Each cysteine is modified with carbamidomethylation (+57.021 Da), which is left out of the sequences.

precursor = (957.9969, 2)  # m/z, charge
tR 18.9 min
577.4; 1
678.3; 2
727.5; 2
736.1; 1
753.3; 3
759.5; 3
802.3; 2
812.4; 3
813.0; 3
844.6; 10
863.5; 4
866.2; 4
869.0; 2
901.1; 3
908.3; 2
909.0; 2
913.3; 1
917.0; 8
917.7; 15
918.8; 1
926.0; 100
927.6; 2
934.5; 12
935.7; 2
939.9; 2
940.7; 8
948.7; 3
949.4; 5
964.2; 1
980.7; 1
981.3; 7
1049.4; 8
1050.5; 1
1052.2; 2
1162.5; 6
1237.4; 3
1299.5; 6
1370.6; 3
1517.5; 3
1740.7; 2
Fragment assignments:
678.3,y6
753.3,b7
759.5,y14^2
844.6,y16^2
863.5,y8
866.2,b8
901.1,y17^2
934.5,y9
935.7,y9+i
981.3,b9
1049.4,y10
1050.5,y10+i
1162.5,y11
1237.4,b12
1299.5,y12
1370.6,y13
1517.5,y14
1740.7,b17
Interpretation: NIGIM[+15.9949]AHIDAGKTTATER - 99%
Calculated mass: 1913.9629 Da
Mass error: +8.5 ppm
Bond coverage: 11 of 17
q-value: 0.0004
Neutral mass: 1913.979 Da
Residues the ladder does not order: G3-I4, G11-K12, T13-E17

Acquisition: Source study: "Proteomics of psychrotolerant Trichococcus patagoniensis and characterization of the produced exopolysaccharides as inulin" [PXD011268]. Derived from Trichococcus patagoniensis. The sample: strain: DSM 18806T; material: cells; treatment: growth at 0 °C; extract: French press lysate, in-gel tryptic digest; fraction: gel slice b. The proteins had been digested by trypsin. For these measurements the instrument was LTQ Orbitrap and fragmentation was done by CID. Fragment tolerance: 0.5 m/z.